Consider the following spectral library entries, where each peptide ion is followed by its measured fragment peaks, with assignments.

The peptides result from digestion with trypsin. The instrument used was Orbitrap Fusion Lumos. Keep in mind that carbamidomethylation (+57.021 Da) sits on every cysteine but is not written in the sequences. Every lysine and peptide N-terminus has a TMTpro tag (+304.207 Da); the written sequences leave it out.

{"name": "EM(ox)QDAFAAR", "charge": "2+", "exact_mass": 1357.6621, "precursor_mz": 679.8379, "MZ": [175.119,226.819,226.835,229.129,230.171,300.167,301.174,305.215,336.227,404.180,406.262,412.691,434.258,535.299,604.820,605.317,647.839,650.324,672.326,704.324,745.268,760.381,761.357,824.379,831.415,838.575,838.681,861.425,895.418,940.031,941.534,1021.610,1049.520,1062.492,1065.508,1116.507,1122.546,1133.535,1134.531,1137.540,1139.555,1162.535,1197.542,1203.564], "i": [0.090,0.371,0.028,0.035,0.023,0.023,0.025,0.036,0.022,0.021,0.065,0.020,0.055,0.263,0.081,0.125,1.000,0.026,0.035,0.020,0.019,0.069,0.025,0.028,0.040,0.019,0.020,0.052,0.021,0.021,0.019,0.023,0.032,0.029,0.027,0.039,0.022,0.263,0.287,0.131,0.155,0.022,0.056,0.052], "label": ["y_1","","","y_2-NH3","","y_3-NH3","","cleaved tag","","","a_1","","b_1","y_5","","","p-CH4SO^2","y_6","","","","y_7-H2O","y_7-NH3","b_4","b_5-CH4SO","","","y_8-CH4SO","b_5","","","","b_7-CH4SO","","","","","","","","","","",""]}
Certainty: very high, 99%

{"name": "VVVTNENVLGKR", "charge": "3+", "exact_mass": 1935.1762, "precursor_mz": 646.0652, "MZ": [226.812,226.828,230.170,233.181,241.239,243.383,272.171,305.213,321.851,338.029,376.287,388.286,404.281,451.319,495.818,503.350,516.829,517.330,525.827,549.316,580.357,600.364,602.418,631.383,664.436,708.415,717.421,745.363,760.503,766.956,807.816,888.026,890.028,891.033,905.534,946.551,1060.596,1121.644,1130.156,1136.173,1233.724,1334.772,1372.765,1433.836,1532.906,1533.937,1596.901,1613.915,1615.904,1621.927,1623.936,1624.929,1625.934,1627.946], "i": [0.272,0.704,0.219,0.144,0.057,0.075,0.090,0.293,0.061,0.053,0.144,0.095,0.395,0.312,0.114,0.258,0.098,0.115,0.077,0.132,0.071,0.076,0.296,0.067,0.072,0.068,0.089,0.108,0.079,0.255,0.232,1.000,0.523,0.725,0.114,0.130,0.105,0.078,0.111,0.171,0.128,0.229,0.125,0.249,0.187,0.071,0.096,0.389,0.273,0.229,0.077,0.089,0.250,0.219], "label": ["","","","","","","","cleaved tag","","","a_1","","b_1","","y_6^2","b_2","","","","","","","b_3","","y_3","y_10-H2O^2","y_10^2","","y_4-NH3","y_11^2","","","","","","b_6","b_7","","","","y_8","y_9","","y_10","y_11","","","","","","","","",""]}
Certainty: very high, 99%